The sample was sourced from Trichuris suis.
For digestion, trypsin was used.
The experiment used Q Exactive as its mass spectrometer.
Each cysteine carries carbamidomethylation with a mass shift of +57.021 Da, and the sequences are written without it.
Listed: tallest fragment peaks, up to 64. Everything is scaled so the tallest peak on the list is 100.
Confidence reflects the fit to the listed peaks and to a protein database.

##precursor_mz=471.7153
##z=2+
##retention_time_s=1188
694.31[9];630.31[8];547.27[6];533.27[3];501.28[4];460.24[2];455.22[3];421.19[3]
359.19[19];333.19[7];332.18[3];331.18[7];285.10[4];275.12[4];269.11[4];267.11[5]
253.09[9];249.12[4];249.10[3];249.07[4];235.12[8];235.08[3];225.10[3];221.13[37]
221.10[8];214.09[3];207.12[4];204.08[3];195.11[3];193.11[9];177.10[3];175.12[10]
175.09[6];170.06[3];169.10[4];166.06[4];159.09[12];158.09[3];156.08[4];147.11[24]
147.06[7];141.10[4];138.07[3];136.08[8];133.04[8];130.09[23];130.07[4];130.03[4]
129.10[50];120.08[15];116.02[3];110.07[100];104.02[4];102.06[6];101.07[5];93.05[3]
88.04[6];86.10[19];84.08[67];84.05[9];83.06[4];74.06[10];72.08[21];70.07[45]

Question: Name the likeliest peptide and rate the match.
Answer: TFM(ox)STPDK 99%

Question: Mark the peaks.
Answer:
mz,ion
147.11,y1
359.19,y3
460.24,y4
547.27,y5
694.31,y6
421.19,y7(2+)
249.12,b2
129.10,y1-H2O
130.09,y1-NH3
630.31,y6-CH4SO
74.06,a1
221.13,a2
70.07,immonium P
84.08,immonium K-NH3
88.04,immonium D
120.08,immonium F

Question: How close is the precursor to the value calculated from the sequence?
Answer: From the calculated m/z, 471.7155, an error of -0.4 ppm follows.

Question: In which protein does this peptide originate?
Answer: phosphoenolpyruvate carboxykinase (GTP) (M513_02015, A0A085MIT4), residues 106 to 113.

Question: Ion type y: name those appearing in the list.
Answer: y1, y3, y4, y5, y6 and y7.